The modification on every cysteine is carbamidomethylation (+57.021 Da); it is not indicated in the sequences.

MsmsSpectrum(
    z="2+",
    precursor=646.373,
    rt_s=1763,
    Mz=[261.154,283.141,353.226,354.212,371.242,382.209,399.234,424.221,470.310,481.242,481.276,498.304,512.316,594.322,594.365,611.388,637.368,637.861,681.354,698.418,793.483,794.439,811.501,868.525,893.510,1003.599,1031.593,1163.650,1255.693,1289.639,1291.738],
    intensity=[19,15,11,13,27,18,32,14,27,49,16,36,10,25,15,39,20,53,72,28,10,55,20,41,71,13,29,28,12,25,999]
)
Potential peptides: {"KGNVVLSLGYNK": "confident"}
Modifications: none
Formula: C58H98N16O17
Monoisotopic mass: 1290.7296 Da
Explained intensity: 96%
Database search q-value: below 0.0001
Protein: TonB-dependent receptor (CCNA_02910, A0A0H3CBS1)
Species: Caulobacter vibrioides
Residues whose order the peaks leave open: G2-V4, N11-K12
Fragment assignments:
261.154,y2
283.141,b3-NH3
371.242,a4
382.209,b4-NH3
399.234,b4
424.221,y3
470.310,a5
481.242,y4
481.276,b5-NH3
498.304,b5
594.322,y5
594.365,b6-NH3
611.388,b6
637.368,precursor-H2O(2+)
637.861,precursor-NH3(2+)
681.354,y6
698.418,b7
793.483,b8-H2O
794.439,y7
811.501,b8
868.525,b9
893.510,y8
1003.599,a10
1031.593,b10
1163.650,y11
1291.738,precursor

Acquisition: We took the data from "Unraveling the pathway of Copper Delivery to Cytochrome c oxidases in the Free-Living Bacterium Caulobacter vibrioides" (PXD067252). Species sampled: Caulobacter vibrioides NA1000. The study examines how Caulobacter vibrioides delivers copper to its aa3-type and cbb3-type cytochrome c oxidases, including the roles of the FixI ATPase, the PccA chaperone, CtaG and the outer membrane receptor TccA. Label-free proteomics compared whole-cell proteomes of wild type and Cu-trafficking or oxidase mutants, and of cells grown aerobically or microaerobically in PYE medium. Protein cleavage by trypsin. The instrument used was timsTOF Pro.